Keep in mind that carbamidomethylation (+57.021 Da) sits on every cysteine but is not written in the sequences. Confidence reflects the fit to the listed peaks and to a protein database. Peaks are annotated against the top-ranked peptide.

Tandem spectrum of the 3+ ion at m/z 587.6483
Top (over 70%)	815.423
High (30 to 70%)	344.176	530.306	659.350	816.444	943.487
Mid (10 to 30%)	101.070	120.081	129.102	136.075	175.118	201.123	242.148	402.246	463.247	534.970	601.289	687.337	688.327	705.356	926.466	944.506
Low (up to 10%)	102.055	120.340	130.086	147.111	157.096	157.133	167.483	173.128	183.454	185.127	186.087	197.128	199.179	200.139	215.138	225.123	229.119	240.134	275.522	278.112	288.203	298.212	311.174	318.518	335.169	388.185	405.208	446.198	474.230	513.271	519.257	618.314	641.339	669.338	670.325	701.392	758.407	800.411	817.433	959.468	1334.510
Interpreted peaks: 175.118 = y1 +R; 288.203 = y2 +L; 402.246 = y3 +N; 530.306 = y4 +Q; 659.350 = y5 +E; 758.407 = y6 +V; 815.423 = y7 +G; 943.487 = y8 +Q; 242.148 = b2 +QL; 405.208 = b3 +Y; 519.257 = b4 +N; 618.314 = b5 +V; 705.356 = b6 +S; 513.271 = y4-NH3; 641.339 = y5-H2O; 926.466 = y8-NH3; 463.247 = y8-H2O++; 225.123 = b2-NH3; 388.185 = b3-NH3; 601.289 = b5-NH3; 687.337 = b6-H2O; 688.327 = b6-NH3; 800.411 = b7-H2O; 101.070 = a1; 129.102 = GV-CO internal; 157.096 = GV internal; 173.128 = SI-CO internal; 186.087 = QG internal; 201.123 = SI internal; 278.112 = YN internal; 102.055 = imm. E; 136.075 = imm. Y
Plausible peptides: {"QLYNVSIQGVEQNLR": "secure"}
Modifications: none; Precursor mass error: +0.8 ppm; Share of listed intensity explained: 71%; Cleavages seen: 13 of 14; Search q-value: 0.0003; Organism: Bacillus subtilis

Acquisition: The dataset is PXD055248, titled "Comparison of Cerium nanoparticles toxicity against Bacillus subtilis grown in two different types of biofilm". In terms of species, the sample is from Bacillus subtilis. Experimental condition: strain: NCIB3610. The digestion used trypsin. The experiment used Q Exactive as its mass spectrometer.